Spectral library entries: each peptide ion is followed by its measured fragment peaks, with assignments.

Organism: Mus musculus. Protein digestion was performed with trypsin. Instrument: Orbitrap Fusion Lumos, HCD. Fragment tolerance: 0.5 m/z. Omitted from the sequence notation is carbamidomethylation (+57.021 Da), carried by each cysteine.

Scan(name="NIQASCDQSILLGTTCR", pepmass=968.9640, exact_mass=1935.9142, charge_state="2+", peak_list=[(594.22, 1000, "y5"), (820.33, 673, "y7"), (200.17, 552, "a2"), (707.23, 478, "y6"), (822.43, 306), (821.35, 284, "y7 13C"), (703.26, 276), (228.17, 252, "b2"), (951.52, 240), (375.24, 227), (593.34, 218), (445.26, 213), (595.17, 208, "y5 13C"), (694.27, 198), (846.75, 197), (751.30, 197), (446.26, 187), (807.50, 181), (356.21, 177, "b3"), (376.23, 169), (129.14, 162), (436.13, 157, "y3"), (706.35, 153), (333.26, 151), (933.44, 147, "y8"), (101.14, 145), (537.14, 144, "y4"), (332.24, 143), (708.34, 138, "y6 13C"), (704.37, 127), (377.18, 120), (427.14, 118, "b4"), (837.41, 118), (523.16, 116), (522.27, 116), (524.19, 112), (147.15, 109), (513.29, 108), (576.23, 105, "y5-H2O"), (723.37, 98), (201.25, 98), (940.34, 96), (491.02, 95), (838.43, 95), (183.14, 95), (447.25, 94), (721.35, 93), (245.12, 92), (606.34, 92), (276.13, 90), (635.19, 89), (514.26, 88), (315.12, 88), (722.41, 88), (545.16, 86), (855.23, 85), (424.24, 84), (510.16, 83), (277.27, 83), (880.55, 83), (562.23, 82), (673.28, 81), (444.13, 80), (428.27, 79)])
Match confidence: confident, 99%

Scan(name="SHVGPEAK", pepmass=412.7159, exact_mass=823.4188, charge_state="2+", peak_list=[(212.20, 1000), (167.09, 730), (311.20, 703), (225.11, 606, "b2"), (129.14, 574, "y1-H2O"), (110.09, 385, "H immonium"), (600.30, 353, "y6"), (240.12, 342), (501.25, 313, "y5"), (130.11, 311), (622.19, 305), (339.21, 296), (175.13, 268), (218.15, 254, "y2"), (147.10, 245, "y1"), (324.18, 241, "b3"), (369.27, 227, "y7(2+)"), (395.21, 187), (219.17, 163), (404.20, 131), (623.28, 129), (601.31, 127, "y6 13C"), (266.15, 123), (197.18, 122, "a2"), (420.26, 122), (381.23, 117, "b4"), (577.21, 114), (208.09, 108), (678.33, 105, "b7"), (355.18, 104), (696.35, 104), (502.19, 102, "y5 13C"), (444.19, 96, "y4"), (319.38, 95), (294.19, 94), (325.13, 93), (607.25, 83, "b6"), (403.48, 82), (317.16, 82), (226.14, 82), (385.19, 81), (396.20, 79), (244.25, 78), (284.17, 77), (120.06, 76), (275.14, 75), (111.08, 75), (257.18, 75), (394.30, 74), (535.25, 73), (549.19, 70), (383.11, 67), (314.14, 65), (195.08, 61), (486.25, 61), (650.29, 60, "a7"), (136.16, 60), (500.26, 60), (679.35, 59, "b7 13C"), (380.02, 59), (532.26, 59), (404.81, 58), (157.09, 57), (249.30, 57)])
Match confidence: confident, 99%